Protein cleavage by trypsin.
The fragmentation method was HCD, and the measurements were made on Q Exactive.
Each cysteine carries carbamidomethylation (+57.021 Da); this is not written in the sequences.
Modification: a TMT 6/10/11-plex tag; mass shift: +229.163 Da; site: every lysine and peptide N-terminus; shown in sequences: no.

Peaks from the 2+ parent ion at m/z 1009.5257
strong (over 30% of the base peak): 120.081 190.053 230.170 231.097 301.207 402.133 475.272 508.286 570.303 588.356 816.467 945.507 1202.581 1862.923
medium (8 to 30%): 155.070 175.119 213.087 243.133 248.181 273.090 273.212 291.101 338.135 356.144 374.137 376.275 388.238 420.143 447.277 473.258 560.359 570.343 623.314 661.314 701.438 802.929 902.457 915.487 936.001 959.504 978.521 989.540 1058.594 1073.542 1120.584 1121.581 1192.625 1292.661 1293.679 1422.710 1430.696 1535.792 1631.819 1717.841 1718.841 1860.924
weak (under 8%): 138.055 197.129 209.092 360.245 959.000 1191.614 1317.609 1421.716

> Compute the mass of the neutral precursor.
2017.037 Da, where the mass equals 2 times (m/z − 1.00728).

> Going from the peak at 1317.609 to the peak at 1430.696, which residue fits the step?
Difference 113.087, in line with leucine or isoleucine (L/I) (residue mass 113.084).

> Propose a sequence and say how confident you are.
ASSIIDELFQDRFFT
Confidence: 99%

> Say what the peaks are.
| m/z | ion |
|---|---|
| 230.170 | whole tag |
| 816.467 | b6 |
| 475.272 | b3 |
| 945.507 | b7 |
| 588.356 | b4 |
| 301.207 | b1 |
| 120.081 | immonium F |
| 570.303 | y4 |
| 1202.581 | y9 |
| 273.212 | a1 |
| 388.238 | b2 |
| 701.438 | b5 |
| 1718.841 | y14 M+1 |
| 1058.594 | b8 |
| 560.359 | a4 |
| 447.277 | a3 |
| 1430.696 | y11 |
| 1073.542 | y8 |
| 802.929 | b12^2 |
| 1717.841 | y14 |
| 570.343 | b4-18 |
| 360.245 | a2 |
| 1317.609 | y10 |

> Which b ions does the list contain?
b1, b2, b3, b4, b5, b6, b7, b8 and b12.

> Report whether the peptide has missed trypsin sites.
Count: 1. Location: after R12.

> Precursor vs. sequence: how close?
By calculation the m/z is 1009.5253, which means an error of +0.4 ppm.

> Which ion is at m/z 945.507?
At m/z 945.507: b7, corresponding to the first 7 residues (ASSIIDE), charge 1+.